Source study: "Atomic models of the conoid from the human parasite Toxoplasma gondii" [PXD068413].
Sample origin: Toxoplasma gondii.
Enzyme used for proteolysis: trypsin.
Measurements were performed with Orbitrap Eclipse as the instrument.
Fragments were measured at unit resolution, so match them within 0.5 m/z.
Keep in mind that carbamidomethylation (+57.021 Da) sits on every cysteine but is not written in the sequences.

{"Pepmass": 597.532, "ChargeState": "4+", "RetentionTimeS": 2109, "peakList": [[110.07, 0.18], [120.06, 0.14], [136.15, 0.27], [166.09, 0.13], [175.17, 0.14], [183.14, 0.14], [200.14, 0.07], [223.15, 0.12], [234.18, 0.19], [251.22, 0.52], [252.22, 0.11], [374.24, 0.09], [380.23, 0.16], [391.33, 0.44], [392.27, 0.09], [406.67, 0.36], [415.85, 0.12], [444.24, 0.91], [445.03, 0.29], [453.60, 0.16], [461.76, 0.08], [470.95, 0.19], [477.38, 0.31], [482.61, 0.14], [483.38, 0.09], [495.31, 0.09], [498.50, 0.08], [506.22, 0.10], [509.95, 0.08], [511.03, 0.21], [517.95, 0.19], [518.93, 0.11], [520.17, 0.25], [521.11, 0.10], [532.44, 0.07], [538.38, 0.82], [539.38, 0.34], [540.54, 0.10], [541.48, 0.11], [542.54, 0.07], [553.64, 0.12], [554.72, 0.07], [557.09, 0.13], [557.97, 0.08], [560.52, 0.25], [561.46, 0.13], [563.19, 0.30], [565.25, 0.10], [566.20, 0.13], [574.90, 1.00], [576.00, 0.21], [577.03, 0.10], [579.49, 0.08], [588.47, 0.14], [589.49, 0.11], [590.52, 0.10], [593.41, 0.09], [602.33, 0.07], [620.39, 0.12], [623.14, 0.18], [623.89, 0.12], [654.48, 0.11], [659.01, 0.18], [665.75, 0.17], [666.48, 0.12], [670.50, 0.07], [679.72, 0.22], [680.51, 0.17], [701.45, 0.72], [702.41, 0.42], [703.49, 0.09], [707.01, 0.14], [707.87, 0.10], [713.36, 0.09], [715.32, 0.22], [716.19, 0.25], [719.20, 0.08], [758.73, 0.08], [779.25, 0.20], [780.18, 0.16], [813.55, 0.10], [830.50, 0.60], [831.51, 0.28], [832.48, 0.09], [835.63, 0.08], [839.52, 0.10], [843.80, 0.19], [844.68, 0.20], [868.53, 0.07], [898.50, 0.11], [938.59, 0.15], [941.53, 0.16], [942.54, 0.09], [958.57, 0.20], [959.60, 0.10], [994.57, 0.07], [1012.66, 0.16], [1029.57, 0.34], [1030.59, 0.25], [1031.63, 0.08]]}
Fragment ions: {"y1": 175.17, "y3": 391.33, "y4": 538.38, "y5": 701.45, "y6": 830.50, "y7": 958.57, "y8": 1029.57, "y10^2": 620.39, "b2": 251.22, "b3": 380.23, "b4": 495.31, "b10^2": 574.90, "b15^3": 563.19, "y3-NH3": 374.24, "y7-NH3": 941.53, "b9-NH3": 994.57, "b13^3 or b4-H2O": 477.38, "Y immonium": 136.15, "y3 iso1": 392.27, "y4 iso1": 539.38, "y5 iso1": 702.41, "y6 iso1": 831.51, "y7-NH3 iso1": 942.54, "y7 iso1": 959.60, "y8 iso1": 1030.59}
Leading candidate: LHEN(+0.98)SASDRHPLAQEYFSER
Confidence in the match: 80%
Runners-up: LHENSASDR(+0.98)HPLAQEYFSER 5%